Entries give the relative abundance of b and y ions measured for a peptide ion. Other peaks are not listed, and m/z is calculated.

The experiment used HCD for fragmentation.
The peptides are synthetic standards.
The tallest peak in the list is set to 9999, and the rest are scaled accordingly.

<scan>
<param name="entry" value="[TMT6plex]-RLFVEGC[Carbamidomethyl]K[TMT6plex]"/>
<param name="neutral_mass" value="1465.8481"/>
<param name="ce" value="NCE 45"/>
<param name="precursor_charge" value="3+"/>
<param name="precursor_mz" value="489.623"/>
<MZ>193.639 250.181 268.657 323.716 373.250 376.276 386.271 437.771 466.282 499.355 536.306 546.297 593.328 646.424 722.370 745.492 821.439 874.535 931.556 968.507 1081.591 1091.587</MZ>
<int>5497 1300 400 1800 1000 9999 3300 1500 700 1000 2199 700 5297 1700 2800 900 800 900 600 200 200 300</int>
<assignment>"b1++" "b2++" "y2++" "b3++" "b4++" "y1" "b1" "b5++" "b6++" "b2" "y2" "b7++" "y3" "b3" "y4" "b4" "y5" "b5" "b6" "y6" "y7" "b7"</assignment>
</scan>

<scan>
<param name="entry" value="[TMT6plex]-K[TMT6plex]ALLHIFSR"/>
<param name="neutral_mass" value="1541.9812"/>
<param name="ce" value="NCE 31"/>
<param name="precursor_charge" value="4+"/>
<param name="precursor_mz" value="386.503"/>
<MZ>175.119 261.655 262.151 294.218 329.736 330.185 341.236 386.278 409.219 442.820 511.350 522.303 587.428 658.465 659.362 771.549 884.633</MZ>
<int>1300 300 1200 300 2099 900 600 8900 6801 9999 2700 3999 100 200 600 500 700</int>
<assignment>"y1" "y4++" "y2" "b1++" "b2++" "y5++" "b5+++" "b3++" "y3" "b4++" "b5++" "y4" "b1" "b2" "y5" "b3" "b4"</assignment>
</scan>

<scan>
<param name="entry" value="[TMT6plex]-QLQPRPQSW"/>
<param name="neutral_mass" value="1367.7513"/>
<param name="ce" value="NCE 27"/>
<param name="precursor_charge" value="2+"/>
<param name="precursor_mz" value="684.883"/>
<MZ>205.097 292.129 358.229 426.766 471.313 475.293 517.241 539.322 582.838 599.371 673.342 696.424 770.394 852.525 898.453 1011.537</MZ>
<int>500 1100 4799 3100 3300 300 3899 1700 3701 9999 500 300 6899 2099 2800 5698</int>
<assignment>"y1" "y2" "b1" "b5++" "b2" "b6++" "y4" "b7++" "b8++" "b3" "y5" "b4" "y6" "b5" "y7" "y8"</assignment>
</scan>

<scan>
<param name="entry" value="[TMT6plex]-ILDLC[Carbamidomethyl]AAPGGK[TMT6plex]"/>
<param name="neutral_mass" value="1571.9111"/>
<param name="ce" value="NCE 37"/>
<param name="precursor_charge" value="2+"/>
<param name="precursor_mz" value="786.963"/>
<MZ>343.254 376.276 433.297 456.338 490.319 571.365 587.371 658.409 684.449 729.446 844.480 889.476 915.517 986.554 1002.560 1117.587 1230.671</MZ>
<int>3501 800 700 1500 600 6498 9999 2199 1300 1100 2099 1100 1999 1800 1000 400 500</int>
<assignment>"b1" "y1" "y2" "b2" "y3" "b3" "y4" "y5" "b4" "y6" "b5" "y7" "b6" "b7" "y8" "y9" "y10"</assignment>
</scan>

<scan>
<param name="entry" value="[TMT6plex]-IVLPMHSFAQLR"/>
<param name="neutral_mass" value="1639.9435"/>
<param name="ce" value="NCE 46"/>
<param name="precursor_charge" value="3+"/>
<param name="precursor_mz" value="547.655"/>
<MZ>175.119 288.203 343.254 416.262 442.323 460.783 487.299 504.299 555.407 634.367 652.460 721.399 783.500 858.458 989.499 1086.551</MZ>
<int>2099 400 6098 300 9999 100 800 200 9701 1500 700 3501 1200 1000 300 300</int>
<assignment>"y1" "y2" "b1" "y3" "b2" "b6++" "y4" "b7++" "b3" "y5" "b4" "y6" "b5" "y7" "y8" "y9"</assignment>
</scan>

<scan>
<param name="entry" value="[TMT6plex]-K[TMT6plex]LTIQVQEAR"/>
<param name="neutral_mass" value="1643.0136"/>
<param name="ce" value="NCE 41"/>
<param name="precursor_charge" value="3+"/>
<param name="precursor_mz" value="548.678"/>
<MZ>175.119 246.156 294.218 350.760 375.199 401.284 457.826 503.257 521.855 571.389 587.428 602.326 635.418 699.940 700.512 730.384 735.458 801.560 843.468 914.644 944.516 1042.703 1057.600 1141.771</MZ>
<int>4699 7201 2400 2099 600 6601 3999 1200 9999 2600 1000 1700 1500 800 300 1899 500 900 1500 600 1800 700 1899 200</int>
<assignment>"y1" "y2" "b1++" "b2++" "y3" "b3++" "b4++" "y4" "b5++" "b6++" "b1" "y5" "b7++" "b8++" "b2" "y6" "b9++" "b3" "y7" "b4" "y8" "b5" "y9" "b6"</assignment>
</scan>

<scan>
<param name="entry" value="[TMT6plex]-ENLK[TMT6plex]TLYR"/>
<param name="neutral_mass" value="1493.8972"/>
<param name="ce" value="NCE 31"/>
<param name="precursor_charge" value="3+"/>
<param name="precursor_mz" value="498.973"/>
<MZ>175.119 338.182 359.213 451.266 455.290 472.302 473.256 511.832 522.826 552.314 568.853 579.368 586.340 660.900</MZ>
<int>8798 500 1100 300 400 4099 1100 1000 6000 600 2400 9999 300 8300</int>
<assignment>"y1" "y2" "b1" "y3" "y5++" "b4++" "b2" "y6++" "b5++" "y4" "y7++" "b6++" "b3" "b7++"</assignment>
</scan>

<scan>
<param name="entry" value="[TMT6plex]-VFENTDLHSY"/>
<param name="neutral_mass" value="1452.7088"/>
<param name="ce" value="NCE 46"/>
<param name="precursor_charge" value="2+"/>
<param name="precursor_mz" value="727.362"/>
<MZ>182.081 269.113 329.239 406.172 476.307 605.350 719.393 820.440 935.467 1048.551</MZ>
<int>800 300 9999 700 6899 7797 4199 1200 9101 100</int>
<assignment>"y1" "y2" "b1" "y3" "b2" "b3" "b4" "b5" "b6" "b7"</assignment>
</scan>

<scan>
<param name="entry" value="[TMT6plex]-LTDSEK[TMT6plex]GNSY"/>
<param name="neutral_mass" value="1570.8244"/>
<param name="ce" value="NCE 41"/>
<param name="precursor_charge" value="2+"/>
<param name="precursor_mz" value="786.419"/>
<MZ>182.081 269.113 343.254 444.302 559.329 566.834 595.345 646.361 652.367 695.883 775.404 797.435 926.478 1013.510 1128.537 1229.585</MZ>
<int>200 100 4499 1899 9999 500 500 1999 1300 500 3300 2800 700 3000 1000 1600</int>
<assignment>"y1" "y2" "b1" "b2" "b3" "b6++" "b7++" "b4" "b8++" "b9++" "b5" "y5" "y6" "y7" "y8" "y9"</assignment>
</scan>

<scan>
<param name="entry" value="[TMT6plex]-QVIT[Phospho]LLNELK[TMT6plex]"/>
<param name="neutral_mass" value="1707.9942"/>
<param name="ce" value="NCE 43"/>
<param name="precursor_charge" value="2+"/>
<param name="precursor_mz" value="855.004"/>
<MZ>358.229 376.276 457.297 489.360 570.381 618.402 732.445 845.529 958.613</MZ>
<int>9999 4099 5497 2600 1999 1000 1600 1100 800</int>
<assignment>"b1" "y1" "b2" "y2" "b3" "y3" "y4" "y5" "y6"</assignment>
</scan>

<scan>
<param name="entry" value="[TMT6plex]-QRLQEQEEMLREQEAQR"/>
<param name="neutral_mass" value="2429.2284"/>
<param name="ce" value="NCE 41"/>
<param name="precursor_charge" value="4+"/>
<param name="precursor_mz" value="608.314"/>
<MZ>175.119 257.669 303.178 314.211 358.229 374.215 378.240 442.761 458.733 503.257 506.790 514.330 515.275 557.633 571.312 580.796 600.647 627.414 631.316 635.833 643.333 645.317 686.348 691.676 701.353 709.838 710.027 752.713 755.473 757.895 760.358 773.868 838.389 884.515 902.418 958.960 1029.018 1141.616 1270.659 1401.699</MZ>
<int>7402 1500 700 300 1700 3701 900 1899 500 1899 2600 200 800 800 4799 2800 600 700 2800 9999 1100 2700 2700 200 4499 2400 800 1100 200 1000 3701 1999 1800 200 800 900 700 200 500 200</int>
<assignment>"y1" "b2++" "y2" "b3++" "b1" "y3" "b4++" "b5++" "y7++" "y4" "b6++" "b2" "y8++" "b11+++" "b7++" "y9++" "b12+++" "b3" "y5" "b8++" "b13+++" "y10++" "b14+++" "y16+++" "b9++" "y11++" "b15+++" "b16+++" "b4" "b10++" "y6" "y12++" "y13++" "b5" "y14++" "y15++" "b14++" "b7" "b8" "b9"</assignment>
</scan>